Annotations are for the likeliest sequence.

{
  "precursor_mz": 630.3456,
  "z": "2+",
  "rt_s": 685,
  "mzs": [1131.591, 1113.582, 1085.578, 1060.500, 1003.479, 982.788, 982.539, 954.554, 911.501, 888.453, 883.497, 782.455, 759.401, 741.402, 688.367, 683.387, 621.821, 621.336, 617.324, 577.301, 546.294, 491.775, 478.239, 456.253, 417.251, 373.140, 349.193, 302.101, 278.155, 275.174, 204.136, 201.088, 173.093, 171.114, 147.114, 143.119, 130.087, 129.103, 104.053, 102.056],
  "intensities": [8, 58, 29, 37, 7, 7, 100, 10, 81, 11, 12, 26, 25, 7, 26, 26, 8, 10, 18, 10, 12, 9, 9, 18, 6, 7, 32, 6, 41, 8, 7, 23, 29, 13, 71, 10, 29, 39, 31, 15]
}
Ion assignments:
ion	m/z
imm E	102.06
imm M	104.05
y1-H2O	129.10
y1-NH3	130.09
a2	143.12
y1	147.11
b2	171.11
EA-CO internal	173.09
EA internal	201.09
y2	278.16
y3	349.19
b8^2	456.25
y4	478.24
b9^2	491.78
y5	577.30
parent-H2O^2	621.34
b6	683.39
b7	782.46
b8	911.50
b9	982.54
a10	1085.58
b10	1113.58
Proposed peptides:
  AVVRQEVEAMK, confident
PTMs: none | Theoretical neutral mass: 1258.6704 Da | Precursor mass error: +5.0 ppm | Intensity explained: 76% | Bond coverage: 6 of 10 | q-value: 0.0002 | Precursor neutral mass: 1258.677 Da

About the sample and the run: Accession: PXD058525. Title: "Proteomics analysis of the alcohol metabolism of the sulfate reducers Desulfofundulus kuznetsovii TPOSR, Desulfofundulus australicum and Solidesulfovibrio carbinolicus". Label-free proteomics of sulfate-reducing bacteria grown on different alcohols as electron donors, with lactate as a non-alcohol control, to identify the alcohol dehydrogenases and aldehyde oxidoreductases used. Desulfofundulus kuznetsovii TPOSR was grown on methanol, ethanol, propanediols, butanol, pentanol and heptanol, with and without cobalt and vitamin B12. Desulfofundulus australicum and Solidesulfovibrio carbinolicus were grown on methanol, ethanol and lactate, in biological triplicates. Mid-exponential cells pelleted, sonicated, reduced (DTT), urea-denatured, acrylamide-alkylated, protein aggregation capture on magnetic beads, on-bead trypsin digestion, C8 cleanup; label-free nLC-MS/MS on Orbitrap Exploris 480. Experimental condition: material: cells; genotype: wild type; treatment: electron donor: ethanol; dose: 20 mM; medium: sulfate basal medium with cobalt and vitamin B12; time: mid-exponential phase. enzyme=trypsin. Recorded with HCD fragmentation (instrument: Orbitrap Exploris 480).